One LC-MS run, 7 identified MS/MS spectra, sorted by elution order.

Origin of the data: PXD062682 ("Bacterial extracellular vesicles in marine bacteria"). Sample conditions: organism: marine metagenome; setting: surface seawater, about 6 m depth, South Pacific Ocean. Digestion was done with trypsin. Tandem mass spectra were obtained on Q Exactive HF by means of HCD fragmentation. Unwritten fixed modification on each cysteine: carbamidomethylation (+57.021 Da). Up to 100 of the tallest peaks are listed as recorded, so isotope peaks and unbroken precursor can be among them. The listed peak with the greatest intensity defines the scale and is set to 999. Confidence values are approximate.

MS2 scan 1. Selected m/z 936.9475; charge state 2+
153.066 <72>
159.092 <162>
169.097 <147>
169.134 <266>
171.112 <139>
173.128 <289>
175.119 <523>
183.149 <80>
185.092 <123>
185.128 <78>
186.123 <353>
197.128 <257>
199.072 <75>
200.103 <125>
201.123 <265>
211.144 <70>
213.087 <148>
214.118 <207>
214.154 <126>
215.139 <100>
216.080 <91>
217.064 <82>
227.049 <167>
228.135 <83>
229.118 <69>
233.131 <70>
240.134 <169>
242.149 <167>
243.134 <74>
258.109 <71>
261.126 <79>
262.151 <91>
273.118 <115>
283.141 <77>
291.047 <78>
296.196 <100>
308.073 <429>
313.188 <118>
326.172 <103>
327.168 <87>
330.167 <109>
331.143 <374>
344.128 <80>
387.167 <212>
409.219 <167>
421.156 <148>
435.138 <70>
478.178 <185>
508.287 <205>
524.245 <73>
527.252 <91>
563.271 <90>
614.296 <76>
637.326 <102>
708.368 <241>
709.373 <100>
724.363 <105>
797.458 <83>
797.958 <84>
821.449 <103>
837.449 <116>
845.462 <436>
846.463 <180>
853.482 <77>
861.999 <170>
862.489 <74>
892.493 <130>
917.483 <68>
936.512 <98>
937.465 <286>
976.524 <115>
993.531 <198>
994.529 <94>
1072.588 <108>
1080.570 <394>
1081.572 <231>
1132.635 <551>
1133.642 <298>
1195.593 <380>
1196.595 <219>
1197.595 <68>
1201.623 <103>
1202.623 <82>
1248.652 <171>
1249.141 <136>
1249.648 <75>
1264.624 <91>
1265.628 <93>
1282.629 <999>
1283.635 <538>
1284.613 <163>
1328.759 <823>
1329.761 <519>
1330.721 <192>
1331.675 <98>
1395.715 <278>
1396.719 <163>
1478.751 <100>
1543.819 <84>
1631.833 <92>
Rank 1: AVCM(+15.99)ISN(+0.98)STAIAEVFSR (99%)
Mods: oxidation on M4 and deamidation on N7
Assignments: 1282.629 is y12; 1283.635 is y12 isotope; 175.119 is y1; 1080.570 is y10; 1195.593 is y11; 331.143 is b3; 1395.715 is y13; 708.368 is y6; 1081.572 is y10 isotope; 1196.595 is y11 isotope; 508.287 is y4; 993.531 is y9; 478.178 is b4; 409.219 is y3; 1396.719 is y13 isotope; 421.156 is int. CM(+15.99)I; 171.112 is b2; 892.493 is y8; 821.449 is y7; 637.326 is y5; 1478.751 is y14-64; 709.373 is y6 isotope; 994.529 is y9 isotope; 1265.628 is y12-18 isotope; 262.151 is y2; 1264.624 is y12-18; 614.296 is b6-64; 1197.595 is y11 2nd isotope

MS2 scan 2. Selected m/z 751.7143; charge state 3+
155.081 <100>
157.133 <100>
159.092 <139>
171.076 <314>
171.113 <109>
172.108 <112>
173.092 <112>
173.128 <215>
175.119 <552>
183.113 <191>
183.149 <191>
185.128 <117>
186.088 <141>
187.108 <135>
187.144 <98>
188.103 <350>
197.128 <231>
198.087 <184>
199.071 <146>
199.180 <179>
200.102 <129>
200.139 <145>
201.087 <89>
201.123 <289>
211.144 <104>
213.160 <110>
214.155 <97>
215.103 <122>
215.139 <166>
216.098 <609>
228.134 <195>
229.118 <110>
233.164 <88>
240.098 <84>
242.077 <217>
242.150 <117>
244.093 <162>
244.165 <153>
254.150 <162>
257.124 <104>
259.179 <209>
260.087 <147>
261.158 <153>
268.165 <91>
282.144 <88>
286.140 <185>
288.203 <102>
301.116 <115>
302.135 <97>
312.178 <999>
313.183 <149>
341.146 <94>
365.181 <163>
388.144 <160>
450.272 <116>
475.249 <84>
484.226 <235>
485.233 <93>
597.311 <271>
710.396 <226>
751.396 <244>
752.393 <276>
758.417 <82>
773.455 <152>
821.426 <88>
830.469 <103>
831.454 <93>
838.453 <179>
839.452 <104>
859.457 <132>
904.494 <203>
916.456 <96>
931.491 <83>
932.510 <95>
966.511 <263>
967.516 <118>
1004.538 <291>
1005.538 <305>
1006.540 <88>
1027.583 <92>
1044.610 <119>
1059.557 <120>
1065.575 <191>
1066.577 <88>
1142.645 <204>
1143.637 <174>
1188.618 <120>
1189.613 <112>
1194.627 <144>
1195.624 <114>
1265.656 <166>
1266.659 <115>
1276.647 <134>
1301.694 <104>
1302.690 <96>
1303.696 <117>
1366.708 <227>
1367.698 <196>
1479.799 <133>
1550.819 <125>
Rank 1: NTSGQDVALTAEVQQLLGDHR with an M+1 precursor (99%)
Mods: none
Assignments: 312.178 is y2; 216.098 is b2; 175.119 is y1; 188.103 is a2; 597.311 is y5; 966.511 is y8; 484.226 is y4; 1366.708 is y12; 710.396 is y6; 1065.575 is y9; 286.140 is int. DVA; 198.087 is b2-18; 838.453 is y7; 1265.656 is y11; 388.144 is int. SGQD; 313.183 is y2 isotope; 199.071 is b2-17; 1194.627 is y10; 1479.799 is y13; 1550.819 is y14; 967.516 is y8 isotope; 301.116 is int. GQD; 1266.659 is y11 isotope; 1195.624 is y10 isotope; 839.452 is y7 isotope; 302.135 is int. TAE; 485.233 is int. EVQQ; 821.426 is y7-17; 1066.577 is y9 isotope; 475.249 is y8-17(2+)

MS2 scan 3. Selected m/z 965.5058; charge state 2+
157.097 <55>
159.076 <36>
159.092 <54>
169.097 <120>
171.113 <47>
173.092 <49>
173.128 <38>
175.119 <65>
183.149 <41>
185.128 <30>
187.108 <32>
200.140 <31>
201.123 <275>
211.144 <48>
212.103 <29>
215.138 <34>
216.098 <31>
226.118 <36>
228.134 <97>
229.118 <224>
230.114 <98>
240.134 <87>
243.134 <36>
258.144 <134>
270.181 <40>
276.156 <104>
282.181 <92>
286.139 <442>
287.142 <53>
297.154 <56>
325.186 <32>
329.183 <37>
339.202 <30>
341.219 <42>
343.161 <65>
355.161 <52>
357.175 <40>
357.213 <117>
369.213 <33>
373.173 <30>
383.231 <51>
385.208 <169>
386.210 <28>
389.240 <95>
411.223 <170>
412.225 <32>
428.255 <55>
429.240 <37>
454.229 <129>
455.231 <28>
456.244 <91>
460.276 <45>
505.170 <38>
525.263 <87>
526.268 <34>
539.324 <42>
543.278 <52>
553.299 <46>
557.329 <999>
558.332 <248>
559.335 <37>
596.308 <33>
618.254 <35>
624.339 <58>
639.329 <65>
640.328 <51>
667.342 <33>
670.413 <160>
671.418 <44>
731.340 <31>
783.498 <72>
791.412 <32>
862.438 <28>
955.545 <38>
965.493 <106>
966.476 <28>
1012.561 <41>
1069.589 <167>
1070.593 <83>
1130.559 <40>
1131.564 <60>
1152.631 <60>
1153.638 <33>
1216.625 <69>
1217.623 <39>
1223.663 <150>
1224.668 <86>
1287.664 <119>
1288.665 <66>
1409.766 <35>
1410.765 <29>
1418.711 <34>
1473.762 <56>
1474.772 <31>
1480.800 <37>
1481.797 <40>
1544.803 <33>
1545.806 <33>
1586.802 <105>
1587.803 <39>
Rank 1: DIGVASVAM(+15.99)GGGDILPALEK with an M+1 precursor (99%)
Mods: oxidation on M9
Assignments: 557.329 is y5; 286.139 is b3; 201.123 is a2; 558.332 is y5 isotope; 229.118 is b2; 411.223 is int. PALE; 385.208 is b4; 1069.589 is y11; 670.413 is y6; 1223.663 is y13-64; 258.144 is a3; 169.097 is int. PA; 1287.664 is y13; 357.213 is a4; 276.156 is y2; 228.134 is int. GVA; 389.240 is y3; 282.181 is int. LPA; 456.244 is b5; 525.263 is b6-18; 1224.668 is y13-64 isotope; 1070.593 is y11 isotope; 783.498 is y7; 1216.625 is y12; 1288.665 is y13 isotope; 343.161 is int. GGDI; 1152.631 is y12-64; 624.339 is b7-18; 1473.762 is y15; 157.097 is int. GV; 287.142 is b3 isotope; 543.278 is b6; 211.144 is int. LP; 171.113 is int. IG; 460.276 is y4; 671.418 is y6 isotope; 341.219 is int. IGVA; 539.324 is y5-18; 1012.561 is y10; 183.149 is int. LP-28; 270.181 is int. IGV; 1481.797 is y16-64 isotope; 1217.623 is y12 isotope; 955.545 is y9; 559.335 is y5 2nd isotope; 1480.800 is y16-64; 329.183 is int. ASVA; 243.134 is int. LE; 159.076 is int. AS; 1409.766 is y15-64; 215.138 is int. LE-28; 526.268 is b6-18 isotope; 1545.806 is y16 isotope; 1544.803 is y16; 1153.638 is y12-64 isotope; 412.225 is int. PALE isotope; 187.108 is int. SV; 1474.772 is y15 isotope; 185.128 is int. AL; 1410.765 is y15-64 isotope; 386.210 is b4 isotope

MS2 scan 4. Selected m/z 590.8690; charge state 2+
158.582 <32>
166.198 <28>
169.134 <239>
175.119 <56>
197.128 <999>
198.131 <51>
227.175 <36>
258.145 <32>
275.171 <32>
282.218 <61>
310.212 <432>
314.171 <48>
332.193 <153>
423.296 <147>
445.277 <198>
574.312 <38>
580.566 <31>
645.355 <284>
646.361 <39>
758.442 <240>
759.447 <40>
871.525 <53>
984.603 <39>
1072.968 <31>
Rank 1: (+26.02)-LGLLLAELGQK (90%)
Mods: an acetaldehyde adduct on the N-terminus
Assignments: 197.128 is b2; 310.212 is b3; 645.355 is y6; 758.442 is y7; 169.134 is a2; 445.277 is y4; 332.193 is y3; 423.296 is b4; 282.218 is a3; 871.525 is y8; 198.131 is b2 isotope; 314.171 is int. LAE; 759.447 is y7 isotope; 984.603 is y9; 646.361 is y6 isotope; 227.175 is int. LL; 275.171 is y2; 258.145 is y2-17

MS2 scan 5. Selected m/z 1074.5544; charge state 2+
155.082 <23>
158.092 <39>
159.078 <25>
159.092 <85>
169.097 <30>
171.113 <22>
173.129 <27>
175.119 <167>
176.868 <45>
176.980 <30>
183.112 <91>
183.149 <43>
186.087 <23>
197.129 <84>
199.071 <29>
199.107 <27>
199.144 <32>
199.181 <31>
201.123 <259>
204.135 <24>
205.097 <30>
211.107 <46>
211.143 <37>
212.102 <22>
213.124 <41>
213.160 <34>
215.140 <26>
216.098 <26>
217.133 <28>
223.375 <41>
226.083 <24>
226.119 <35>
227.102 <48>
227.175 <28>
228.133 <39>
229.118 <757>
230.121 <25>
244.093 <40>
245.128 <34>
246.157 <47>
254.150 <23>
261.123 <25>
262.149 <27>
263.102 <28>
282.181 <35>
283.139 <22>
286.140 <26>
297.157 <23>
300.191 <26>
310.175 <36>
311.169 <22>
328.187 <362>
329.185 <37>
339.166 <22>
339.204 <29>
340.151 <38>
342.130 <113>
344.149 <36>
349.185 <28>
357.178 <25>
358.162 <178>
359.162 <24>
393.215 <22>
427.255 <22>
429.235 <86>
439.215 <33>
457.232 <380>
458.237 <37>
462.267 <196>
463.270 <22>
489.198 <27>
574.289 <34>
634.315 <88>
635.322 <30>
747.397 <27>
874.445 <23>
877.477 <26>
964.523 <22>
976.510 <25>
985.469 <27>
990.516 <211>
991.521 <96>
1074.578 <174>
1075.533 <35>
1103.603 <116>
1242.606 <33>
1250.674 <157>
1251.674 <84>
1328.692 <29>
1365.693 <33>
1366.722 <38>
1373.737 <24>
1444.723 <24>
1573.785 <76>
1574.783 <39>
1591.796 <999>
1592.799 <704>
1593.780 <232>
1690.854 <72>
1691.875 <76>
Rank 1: VEVEVPEDFLGSVIGDLSSR with an M+1 precursor (99%)
Mods: none
Assignments: 1591.796 is y15; 229.118 is b2; 1592.799 is y15 isotope; 457.232 is b4; 328.187 is b3; 201.123 is a2; 990.516 is y10; 462.267 is y4; 358.162 is int. EVE; 175.119 is y1; 1250.674 is y12; 1103.603 is y11; 342.130 is int. PED; 991.521 is y10 isotope; 634.315 is y6; 429.235 is a4; 197.129 is int. VP; 1251.674 is y12 isotope; 1573.785 is y15-18; 1690.854 is y16; 227.102 is int. PE; 211.107 is b2-18; 158.092 is y1-17; 1574.783 is y15-18 isotope; 340.151 is int. EVE-18; 458.237 is b4 isotope; 310.175 is b3-18; 213.160 is int. VI; 1365.693 is y13; 439.215 is b4-18; 635.322 is y6 isotope; 263.102 is int. DF; 349.185 is y3; 262.149 is y2; 199.107 is int. PE-28; 747.397 is y7; 489.198 is int. PEDF; 286.140 is int. IGD; 300.191 is a3; 230.121 is b2 isotope; 359.162 is int. EVE isotope; 463.270 is y4 isotope; 171.113 is int. LG

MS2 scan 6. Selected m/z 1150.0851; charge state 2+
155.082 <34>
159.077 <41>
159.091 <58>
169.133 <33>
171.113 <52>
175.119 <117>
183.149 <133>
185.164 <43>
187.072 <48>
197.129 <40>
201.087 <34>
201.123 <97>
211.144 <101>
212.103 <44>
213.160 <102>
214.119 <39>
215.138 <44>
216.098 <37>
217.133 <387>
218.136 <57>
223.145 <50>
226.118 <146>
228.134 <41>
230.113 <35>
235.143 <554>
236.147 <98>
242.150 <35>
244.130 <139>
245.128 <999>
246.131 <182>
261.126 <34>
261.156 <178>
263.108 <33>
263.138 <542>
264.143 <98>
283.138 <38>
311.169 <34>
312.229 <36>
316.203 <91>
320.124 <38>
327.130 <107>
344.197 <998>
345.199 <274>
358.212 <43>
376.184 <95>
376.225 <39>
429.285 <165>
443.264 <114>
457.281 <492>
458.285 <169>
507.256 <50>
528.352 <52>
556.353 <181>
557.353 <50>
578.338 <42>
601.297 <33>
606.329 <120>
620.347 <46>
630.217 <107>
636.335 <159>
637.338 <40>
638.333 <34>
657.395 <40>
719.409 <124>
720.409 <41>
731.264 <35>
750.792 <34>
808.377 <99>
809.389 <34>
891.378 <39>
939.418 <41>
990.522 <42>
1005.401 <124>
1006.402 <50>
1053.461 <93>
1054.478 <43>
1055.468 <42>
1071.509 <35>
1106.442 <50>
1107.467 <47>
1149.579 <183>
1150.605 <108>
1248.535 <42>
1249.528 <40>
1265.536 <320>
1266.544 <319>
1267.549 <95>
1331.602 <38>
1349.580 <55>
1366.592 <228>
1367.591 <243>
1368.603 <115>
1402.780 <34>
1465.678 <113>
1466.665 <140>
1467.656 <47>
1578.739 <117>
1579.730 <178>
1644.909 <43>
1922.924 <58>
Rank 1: VYIPFVLVTPDNMGDFLDKN with an M+2 precursor (99%)
Mods: none
Assignments: 245.128 is b2-18; 344.197 is int. PFV; 235.143 is a2; 263.138 is b2; 457.281 is int. IPFV; 1265.536 is y11; 1266.544 is y11 isotope; 345.199 is int. PFV isotope; 1367.591 is y12 isotope; 1366.592 is y12; 246.131 is b2-18 isotope; 261.156 is y2; 1579.730 is y14 isotope; 458.285 is int. IPFV isotope; 636.335 is y5; 244.130 is y2-17; 719.409 is b6; 1578.739 is y14; 1368.603 is y12 2nd isotope; 1465.678 is y13; 327.130 is int. PDN; 630.217 is int. PDNMGD; 808.377 is y7; 264.143 is b2 isotope; 236.147 is a2 isotope; 376.184 is y3; 1267.549 is y11 2nd isotope; 1053.461 is y9; 1349.580 is y12-17; 620.347 is b5; 358.212 is b3-18; 1248.535 is y11-17; 720.409 is b6 isotope; 939.418 is y8; 1249.528 is y11-17 isotope; 657.395 is int. PFVLVT; 637.338 is y5 isotope; 376.225 is b3; 320.124 is int. GDF; 312.229 is int. VLV

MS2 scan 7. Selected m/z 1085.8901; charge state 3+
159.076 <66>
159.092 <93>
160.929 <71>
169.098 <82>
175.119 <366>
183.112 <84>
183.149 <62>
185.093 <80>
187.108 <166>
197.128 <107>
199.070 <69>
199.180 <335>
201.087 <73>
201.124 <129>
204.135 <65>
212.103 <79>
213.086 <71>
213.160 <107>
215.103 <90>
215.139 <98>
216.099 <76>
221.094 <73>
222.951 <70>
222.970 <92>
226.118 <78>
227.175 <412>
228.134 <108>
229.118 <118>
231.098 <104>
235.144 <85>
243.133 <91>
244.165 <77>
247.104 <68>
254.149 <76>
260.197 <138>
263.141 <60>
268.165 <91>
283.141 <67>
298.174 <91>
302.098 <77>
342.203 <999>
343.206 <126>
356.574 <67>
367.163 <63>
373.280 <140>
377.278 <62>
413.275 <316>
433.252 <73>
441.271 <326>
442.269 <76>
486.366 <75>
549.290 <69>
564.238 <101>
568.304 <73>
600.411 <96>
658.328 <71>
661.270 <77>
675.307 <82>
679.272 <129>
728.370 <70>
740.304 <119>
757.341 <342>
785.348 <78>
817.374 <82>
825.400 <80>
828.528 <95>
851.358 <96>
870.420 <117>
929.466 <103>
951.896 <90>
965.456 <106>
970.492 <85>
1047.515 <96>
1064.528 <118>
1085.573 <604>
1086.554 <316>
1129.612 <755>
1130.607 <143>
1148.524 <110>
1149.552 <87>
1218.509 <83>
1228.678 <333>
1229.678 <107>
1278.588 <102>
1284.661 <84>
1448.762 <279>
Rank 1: ILDVPFTM(+15.99)ADATTLTEAGYVGEDVENIILK with an M+1 precursor (90%)
Mods: oxidation on M8
Assignments: 342.203 is b3; 1129.612 is y10; 227.175 is b2; 199.180 is a2; 1228.678 is y11; 441.271 is b4; 413.275 is a4; 1448.762 is y13; 1130.607 is y10 isotope; 373.280 is y3; 260.197 is y2; 679.272 is int. PFTM(+15.99)AD; 343.206 is b3 isotope; 1229.678 is y11 isotope; 600.411 is y5; 828.528 is y7; 302.098 is int. GED; 486.366 is y4